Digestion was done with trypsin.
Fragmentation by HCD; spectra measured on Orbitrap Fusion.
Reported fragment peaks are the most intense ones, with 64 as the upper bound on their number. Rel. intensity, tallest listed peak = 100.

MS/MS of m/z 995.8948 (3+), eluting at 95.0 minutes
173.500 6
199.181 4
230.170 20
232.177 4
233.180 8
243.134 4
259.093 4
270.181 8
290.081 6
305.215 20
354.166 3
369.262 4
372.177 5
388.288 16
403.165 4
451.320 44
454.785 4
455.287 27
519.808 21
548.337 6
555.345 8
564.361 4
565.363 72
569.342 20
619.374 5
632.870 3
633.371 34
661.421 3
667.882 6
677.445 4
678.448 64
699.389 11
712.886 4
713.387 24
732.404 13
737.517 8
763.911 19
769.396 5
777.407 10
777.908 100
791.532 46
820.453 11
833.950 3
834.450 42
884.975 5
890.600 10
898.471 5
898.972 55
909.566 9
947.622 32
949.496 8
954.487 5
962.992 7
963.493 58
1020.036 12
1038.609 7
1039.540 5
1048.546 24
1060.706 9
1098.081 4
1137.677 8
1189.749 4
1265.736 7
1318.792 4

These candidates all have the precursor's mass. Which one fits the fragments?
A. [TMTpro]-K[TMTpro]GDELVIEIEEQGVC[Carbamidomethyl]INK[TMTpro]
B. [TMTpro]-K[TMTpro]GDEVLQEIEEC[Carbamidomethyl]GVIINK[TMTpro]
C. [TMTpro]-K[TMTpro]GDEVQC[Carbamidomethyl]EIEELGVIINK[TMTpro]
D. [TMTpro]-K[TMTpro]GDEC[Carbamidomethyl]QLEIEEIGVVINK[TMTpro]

C

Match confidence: firm, 99%
Explained peaks: 451.320 is y1 | 565.363 is y2 | 678.448 is y3 | 791.532 is y4 | 890.600 is y5 | 947.622 is y6 | 1060.706 is y7 | 1189.749 is y8 | 1318.792 is y9 | 737.517 is b1 | 369.262 is b1++ | 909.566 is b3 | 455.287 is b3++ | 1038.609 is b4 | 519.808 is b4++ | 1137.677 is b5 | 569.342 is b5++ | 1265.736 is b6 | 633.371 is b6++ | 713.387 is b7++ | 777.908 is b8++ | 834.450 is b9++ | 898.972 is b10++ | 963.493 is b11++ | 1020.036 is b12++ | 1048.546 is b13++ | 1098.081 is b14++ | 548.337 is y2-NH3 | 661.421 is y3-NH3 | 769.396 is b8-NH3++ | 954.487 is b11-H2O++ | 1039.540 is b13-H2O++ | 243.134 is int(EI) | 259.093 is int(EE) | 270.181 is int(LGV) | 290.081 is int(C[Carbamidomethyl]E) | 354.166 is int(EIE-H2O) | 372.177 is int(EIE) | 403.165 is int(C[Carbamidomethyl]EI) | 305.215 is intact tag